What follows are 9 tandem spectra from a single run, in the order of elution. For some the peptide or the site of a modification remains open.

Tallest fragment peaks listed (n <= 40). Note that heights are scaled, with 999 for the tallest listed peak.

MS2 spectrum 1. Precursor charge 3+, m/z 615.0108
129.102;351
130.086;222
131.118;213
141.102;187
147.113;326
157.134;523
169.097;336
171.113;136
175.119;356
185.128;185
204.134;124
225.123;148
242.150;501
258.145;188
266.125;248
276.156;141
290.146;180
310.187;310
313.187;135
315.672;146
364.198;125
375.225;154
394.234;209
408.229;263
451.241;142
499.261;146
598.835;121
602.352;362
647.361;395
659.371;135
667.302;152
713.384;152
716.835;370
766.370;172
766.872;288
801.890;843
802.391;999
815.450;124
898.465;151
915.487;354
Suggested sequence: HQK[+57.0215]PVPALGQQGGIVEK [0.70]
Neutral mass: 1842.011 Da
Matched peaks:
129.102;351 <y1-H2O>
130.086;222 <y1-NH3>
131.118;213 <unknown>
141.102;187 <unknown>
147.113;326 <y1>
157.134;523 <unknown>
169.097;336 <unknown>
171.113;136 <unknown>
175.119;356 <unknown>
185.128;185 <unknown>
204.134;124 <unknown>
225.123;148 <unknown>
242.150;501 <internal-ALG>
258.145;188 <y2-H2O>
266.125;248 <b2>
276.156;141 <y2>
290.146;180 <unknown>
310.187;310 <unknown>
313.187;135 <unknown>
315.672;146 <b5-NH3^2>
364.198;125 <b6-NH3^2>
375.225;154 <y3>
394.234;209 <unknown>
408.229;263 <b7^2>
451.241;142 <b3>
499.261;146 <unknown>
598.835;121 <y12^2>
602.352;362 <y6>
647.361;395 <b5>
659.371;135 <unknown>
667.302;152 <unknown>
713.384;152 <y7-NH3>
716.835;370 <unknown>
766.370;172 <unknown>
766.872;288 <unknown>
801.890;843 <unknown>
802.391;999 <unknown>
815.450;124 <b7>
898.465;151 <y9-NH3>
915.487;354 <y9>

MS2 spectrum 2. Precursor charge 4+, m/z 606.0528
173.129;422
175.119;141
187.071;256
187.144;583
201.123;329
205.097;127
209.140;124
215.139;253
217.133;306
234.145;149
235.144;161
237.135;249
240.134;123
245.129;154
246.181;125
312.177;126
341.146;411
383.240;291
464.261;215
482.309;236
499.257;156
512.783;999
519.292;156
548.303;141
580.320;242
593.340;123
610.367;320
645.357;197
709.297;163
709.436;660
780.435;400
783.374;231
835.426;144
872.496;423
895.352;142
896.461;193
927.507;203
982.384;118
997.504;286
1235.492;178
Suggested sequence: LSGEGEAGEHGAPAGDLYVQVHVK picked at isotope +1 [0.90]
Calculated monoisotopic mass: 2419.1768 Da
Bond coverage: 7 of 23
Neutral mass: 2420.182 Da (M+1 peak)
Order taken from the database: L1-S2, G3-L17, V23-K24
Matched peaks:
173.129;422 <a2>
175.119;141 <unknown>
187.071;256 <unknown>
187.144;583 <unknown>
201.123;329 <b2>
205.097;127 <unknown>
209.140;124 <unknown>
215.139;253 <unknown>
217.133;306 <unknown>
234.145;149 <unknown>
235.144;161 <unknown>
237.135;249 <unknown>
240.134;123 <b3-H2O>
245.129;154 <unknown>
246.181;125 <y2>
312.177;126 <unknown>
341.146;411 <internal-PAGD>
383.240;291 <y3>
464.261;215 <internal-VQVH>
482.309;236 <y4>
499.257;156 <unknown>
512.783;999 <unknown>
519.292;156 <unknown>
548.303;141 <unknown>
580.320;242 <unknown>
593.340;123 <y5-NH3>
610.367;320 <y5>
645.357;197 <unknown>
709.297;163 <b16-H2O^2>
709.436;660 <y6>
780.435;400 <unknown>
783.374;231 <unknown>
835.426;144 <unknown>
872.496;423 <y7>
895.352;142 <unknown>
896.461;193 <unknown>
927.507;203 <unknown>
982.384;118 <unknown>
997.504;286 <unknown>
1235.492;178 <unknown>

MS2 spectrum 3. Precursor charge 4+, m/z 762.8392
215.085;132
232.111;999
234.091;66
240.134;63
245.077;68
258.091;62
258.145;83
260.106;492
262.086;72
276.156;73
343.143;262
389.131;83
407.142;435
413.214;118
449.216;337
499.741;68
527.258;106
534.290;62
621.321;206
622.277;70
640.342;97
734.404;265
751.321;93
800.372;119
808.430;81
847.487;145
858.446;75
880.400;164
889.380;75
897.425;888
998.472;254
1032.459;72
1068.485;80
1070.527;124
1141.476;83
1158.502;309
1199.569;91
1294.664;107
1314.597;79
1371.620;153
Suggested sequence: C[+57.0215]VM[+15.9949]PDTRPGIAFDEN[+0.9840]GIC[+57.0215]TPC[+57.0215]LNHEK [0.70]
Neutral mass: 3047.328 Da
Matched peaks:
215.085;132 <unknown>
232.111;999 <a2>
234.091;66 <internal-C[+57.0215]T-CO>
240.134;63 <unknown>
245.077;68 <internal-DE>
258.091;62 <internal-PC[+57.0215]>
258.145;83 <y2-H2O>
260.106;492 <b2>
262.086;72 <internal-C[+57.0215]T>
276.156;73 <y2>
343.143;262 <b3-CH4SO>
389.131;83 <b3-H2O>
407.142;435 <b3>
413.214;118 <y3>
449.216;337 <y7^2>
499.741;68 <y8^2>
527.258;106 <y4>
534.290;62 <unknown>
621.321;206 <unknown>
622.277;70 <internal-PC[+57.0215]LNH>
640.342;97 <y5>
734.404;265 <unknown>
751.321;93 <internal-PC[+57.0215]LNHE>
800.372;119 <y6>
808.430;81 <unknown>
847.487;145 <unknown>
858.446;75 <unknown>
880.400;164 <y7-NH3>
889.380;75 <b16^2>
897.425;888 <y7>
998.472;254 <y8>
1032.459;72 <unknown>
1068.485;80 <unknown>
1070.527;124 <unknown>
1141.476;83 <y9-NH3>
1158.502;309 <y9>
1199.569;91 <unknown>
1294.664;107 <unknown>
1314.597;79 <unknown>
1371.620;153 <unknown>

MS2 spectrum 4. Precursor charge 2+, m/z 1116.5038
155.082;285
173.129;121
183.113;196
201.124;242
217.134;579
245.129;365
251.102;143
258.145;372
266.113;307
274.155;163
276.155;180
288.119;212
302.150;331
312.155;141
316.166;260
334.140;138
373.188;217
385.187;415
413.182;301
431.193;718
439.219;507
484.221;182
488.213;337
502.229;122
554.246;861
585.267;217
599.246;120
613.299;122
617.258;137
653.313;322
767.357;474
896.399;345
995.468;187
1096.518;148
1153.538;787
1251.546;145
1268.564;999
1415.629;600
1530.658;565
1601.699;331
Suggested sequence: VTEGPFADFN[+0.9840]GTVENVDYEK [0.99]
Calculated monoisotopic mass: 2230.9906 Da
Bond coverage: 14 of 19
Neutral mass: 2230.993 Da
Order taken from the database: V1-T2, E3-F6, E19-K20
Matched peaks:
155.082;285 <internal-GP>
173.129;121 <a2>
183.113;196 <b2-H2O>
201.124;242 <b2>
217.134;579 <internal-PF-CO>
245.129;365 <internal-PF>
251.102;143 <unknown>
258.145;372 <y2-H2O>
266.113;307 <unknown>
274.155;163 <unknown>
276.155;180 <y2>
288.119;212 <internal-TEG>
302.150;331 <internal-GPF>
312.155;141 <b3-H2O>
316.166;260 <internal-PFA>
334.140;138 <internal-FAD>
373.188;217 <internal-GPFA>
385.187;415 <unknown>
413.182;301 <unknown>
431.193;718 <internal-EGPF>
439.219;507 <y3>
484.221;182 <unknown>
488.213;337 <unknown>
502.229;122 <unknown>
554.246;861 <y4>
585.267;217 <unknown>
599.246;120 <unknown>
613.299;122 <b6-H2O>
617.258;137 <unknown>
653.313;322 <y5>
767.357;474 <y6>
896.399;345 <y7>
995.468;187 <y8>
1096.518;148 <y9>
1153.538;787 <y10>
1251.546;145 <y11-NH3>
1268.564;999 <y11>
1415.629;600 <y12>
1530.658;565 <y13>
1601.699;331 <y14>

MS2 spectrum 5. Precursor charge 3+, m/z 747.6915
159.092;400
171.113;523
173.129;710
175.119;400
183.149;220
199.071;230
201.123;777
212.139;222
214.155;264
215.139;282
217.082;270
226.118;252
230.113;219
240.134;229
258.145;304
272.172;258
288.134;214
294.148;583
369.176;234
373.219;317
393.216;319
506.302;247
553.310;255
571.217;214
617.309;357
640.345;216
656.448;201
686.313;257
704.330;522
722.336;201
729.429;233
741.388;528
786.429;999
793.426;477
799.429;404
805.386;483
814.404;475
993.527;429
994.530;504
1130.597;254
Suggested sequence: FN[+0.9840]GSLTTPPC[+57.0215]SEGVTWLVM[+15.9949]K [0.75]
Neutral mass: 2240.053 Da
Matched peaks:
159.092;400 <imm. W>
171.113;523 <unknown>
173.129;710 <unknown>
175.119;400 <unknown>
183.149;220 <unknown>
199.071;230 <unknown>
201.123;777 <unknown>
212.139;222 <unknown>
214.155;264 <unknown>
215.139;282 <unknown>
217.082;270 <unknown>
226.118;252 <unknown>
230.113;219 <unknown>
240.134;229 <unknown>
258.145;304 <unknown>
272.172;258 <unknown>
288.134;214 <unknown>
294.148;583 <y2>
369.176;234 <unknown>
373.219;317 <unknown>
393.216;319 <y3>
506.302;247 <y4>
553.310;255 <unknown>
571.217;214 <unknown>
617.309;357 <unknown>
640.345;216 <unknown>
656.448;201 <unknown>
686.313;257 <unknown>
704.330;522 <b7-H2O>
722.336;201 <b7>
729.429;233 <y6-CH4SO>
741.388;528 <unknown>
786.429;999 <unknown>
793.426;477 <y6>
799.429;404 <unknown>
805.386;483 <unknown>
814.404;475 <unknown>
993.527;429 <unknown>
994.530;504 <unknown>
1130.597;254 <unknown>

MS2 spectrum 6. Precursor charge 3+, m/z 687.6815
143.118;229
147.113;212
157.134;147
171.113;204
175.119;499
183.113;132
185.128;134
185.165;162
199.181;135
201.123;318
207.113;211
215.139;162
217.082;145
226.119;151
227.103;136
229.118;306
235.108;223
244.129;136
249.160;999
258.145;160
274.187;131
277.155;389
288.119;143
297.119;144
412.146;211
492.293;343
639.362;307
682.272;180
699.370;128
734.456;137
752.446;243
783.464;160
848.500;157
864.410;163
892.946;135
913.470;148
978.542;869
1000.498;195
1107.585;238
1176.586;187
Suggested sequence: LYADTFN[+0.9840]KEPELFGFIR [0.80]
Neutral mass: 2060.023 Da
Matched peaks:
143.118;229 <unknown>
147.113;212 <unknown>
157.134;147 <unknown>
171.113;204 <unknown>
175.119;499 <y1>
183.113;132 <unknown>
185.128;134 <unknown>
185.165;162 <unknown>
199.181;135 <unknown>
201.123;318 <unknown>
207.113;211 <internal-YA-CO>
215.139;162 <unknown>
217.082;145 <internal-DT>
226.119;151 <unknown>
227.103;136 <internal-EP>
229.118;306 <unknown>
235.108;223 <internal-YA>
244.129;136 <internal-N[+0.9840]K>
249.160;999 <a2>
258.145;160 <internal-KE>
274.187;131 <unknown>
277.155;389 <b2>
288.119;143 <internal-ADT>
297.119;144 <unknown>
412.146;211 <unknown>
492.293;343 <y4>
639.362;307 <y5>
682.272;180 <unknown>
699.370;128 <unknown>
734.456;137 <unknown>
752.446;243 <y6>
783.464;160 <unknown>
848.500;157 <unknown>
864.410;163 <unknown>
892.946;135 <y15^2>
913.470;148 <unknown>
978.542;869 <y8>
1000.498;195 <unknown>
1107.585;238 <y9>
1176.586;187 <unknown>

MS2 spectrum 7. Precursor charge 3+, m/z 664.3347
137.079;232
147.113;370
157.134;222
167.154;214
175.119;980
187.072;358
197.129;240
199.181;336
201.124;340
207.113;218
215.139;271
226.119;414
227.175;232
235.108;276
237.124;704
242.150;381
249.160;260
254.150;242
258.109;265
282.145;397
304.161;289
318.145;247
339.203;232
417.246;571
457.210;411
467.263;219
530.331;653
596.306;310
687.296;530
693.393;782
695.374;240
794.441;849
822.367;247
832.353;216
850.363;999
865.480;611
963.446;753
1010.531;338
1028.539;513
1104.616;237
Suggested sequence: PPFDTEYIYATYILER [0.99]
Calculated monoisotopic mass: 1989.9724 Da
Bond coverage: 11 of 15
Neutral mass: 1989.982 Da
Order taken from the database: P1-D4, T5-E6
Matched peaks:
137.079;232 <unknown>
147.113;370 <unknown>
157.134;222 <unknown>
167.154;214 <unknown>
175.119;980 <y1>
187.072;358 <unknown>
197.129;240 <unknown>
199.181;336 <internal-IL-CO>
201.124;340 <unknown>
207.113;218 <internal-YA-CO>
215.139;271 <unknown>
226.119;414 <unknown>
227.175;232 <internal-IL>
235.108;276 <internal-YA>
237.124;704 <unknown>
242.150;381 <unknown>
249.160;260 <unknown>
254.150;242 <unknown>
258.109;265 <unknown>
282.145;397 <unknown>
304.161;289 <y2>
318.145;247 <unknown>
339.203;232 <unknown>
417.246;571 <y3>
457.210;411 <b4>
467.263;219 <unknown>
530.331;653 <y4>
596.306;310 <unknown>
687.296;530 <b6>
693.393;782 <y5>
695.374;240 <unknown>
794.441;849 <y6>
822.367;247 <a7>
832.353;216 <b7-H2O>
850.363;999 <b7>
865.480;611 <y7>
963.446;753 <b8>
1010.531;338 <y8-H2O>
1028.539;513 <y8>
1104.616;237 <unknown>

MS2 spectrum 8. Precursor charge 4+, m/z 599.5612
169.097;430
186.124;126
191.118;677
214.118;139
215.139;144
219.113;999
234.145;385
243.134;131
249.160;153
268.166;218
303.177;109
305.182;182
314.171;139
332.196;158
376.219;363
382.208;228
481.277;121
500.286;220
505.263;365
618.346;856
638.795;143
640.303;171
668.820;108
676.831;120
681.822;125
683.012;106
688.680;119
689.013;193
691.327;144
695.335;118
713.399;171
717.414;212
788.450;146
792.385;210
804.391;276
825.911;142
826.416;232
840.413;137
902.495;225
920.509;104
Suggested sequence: FALPAVNVVNTDTINAVLEAASK and a calcium ion in place of two protons (+37.947 Da), position not fixed by the fragments [0.90]
Neutral mass: 2394.216 Da
Matched peaks:
169.097;430 <internal-PA>
186.124;126 <internal-VN-CO>
191.118;677 <a2>
214.118;139 <internal-VN>
215.139;144 <internal-TI>
219.113;999 <b2>
234.145;385 <y2>
243.134;131 <internal-LE>
249.160;153 <unknown>
268.166;218 <internal-PAV>
303.177;109 <unknown>
305.182;182 <y3>
314.171;139 <internal-LEA>
332.196;158 <b3>
376.219;363 <y4>
382.208;228 <internal-PAVN>
481.277;121 <internal-PAVNV>
500.286;220 <b5>
505.263;365 <y5>
618.346;856 <y6>
638.795;143 <unknown>
640.303;171 <unknown>
668.820;108 <unknown>
676.831;120 <unknown>
681.822;125 <unknown>
683.012;106 <unknown>
688.680;119 <unknown>
689.013;193 <unknown>
691.327;144 <unknown>
695.335;118 <unknown>
713.399;171 <b7>
717.414;212 <y7>
788.450;146 <y8>
792.385;210 <y15^2>
804.391;276 <unknown>
825.911;142 <unknown>
826.416;232 <unknown>
840.413;137 <unknown>
902.495;225 <y9>
920.509;104 <unknown>

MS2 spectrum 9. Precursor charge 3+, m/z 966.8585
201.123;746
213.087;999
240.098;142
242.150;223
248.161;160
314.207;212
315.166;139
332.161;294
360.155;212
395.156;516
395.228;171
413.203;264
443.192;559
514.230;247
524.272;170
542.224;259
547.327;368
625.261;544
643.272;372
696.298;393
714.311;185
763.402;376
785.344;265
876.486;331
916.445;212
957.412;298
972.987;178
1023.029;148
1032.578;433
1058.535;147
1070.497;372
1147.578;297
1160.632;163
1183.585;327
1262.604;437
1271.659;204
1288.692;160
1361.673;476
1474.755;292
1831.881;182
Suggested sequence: SLIPSLDSEQAELLIQQGVITDGMIVK picked at isotope +1 [0.90]
Calculated monoisotopic mass: 2896.5467 Da
Bond coverage: 8 of 26
Neutral mass: 2897.554 Da (M+1 peak)
Order taken from the database: S1-L2, P4-I15, G18-V19, T21-D22, G23-K27
Matched peaks:
201.123;746 <b2>
213.087;999 <unknown>
240.098;142 <unknown>
242.150;223 <unknown>
248.161;160 <unknown>
314.207;212 <b3>
315.166;139 <unknown>
332.161;294 <unknown>
360.155;212 <unknown>
395.156;516 <unknown>
395.228;171 <unknown>
413.203;264 <internal-PSLD>
443.192;559 <unknown>
514.230;247 <unknown>
524.272;170 <unknown>
542.224;259 <unknown>
547.327;368 <y5>
625.261;544 <unknown>
643.272;372 <unknown>
696.298;393 <unknown>
714.311;185 <unknown>
763.402;376 <y7>
785.344;265 <unknown>
876.486;331 <y8>
916.445;212 <unknown>
957.412;298 <unknown>
972.987;178 <unknown>
1023.029;148 <unknown>
1032.578;433 <y10>
1058.535;147 <unknown>
1070.497;372 <unknown>
1147.578;297 <unknown>
1160.632;163 <y11>
1183.585;327 <unknown>
1262.604;437 <unknown>
1271.659;204 <y12-NH3>
1288.692;160 <y12>
1361.673;476 <unknown>
1474.755;292 <unknown>
1831.881;182 <unknown>

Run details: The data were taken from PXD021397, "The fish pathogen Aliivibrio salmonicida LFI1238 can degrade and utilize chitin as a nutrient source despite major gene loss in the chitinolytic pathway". Sample species: Aliivibrio salmonicida LFI1238. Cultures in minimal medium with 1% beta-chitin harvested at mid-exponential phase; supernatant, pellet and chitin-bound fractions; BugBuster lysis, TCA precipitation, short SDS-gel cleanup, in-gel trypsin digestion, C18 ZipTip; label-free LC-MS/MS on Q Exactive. Conditions of this sample: strain: LFI1238; medium: minimal medium with 1% beta-chitin as sole carbon source; time: mid-exponential phase. The proteins were cleaved with trypsin. Instrument = Q Exactive; fragmentation = HCD.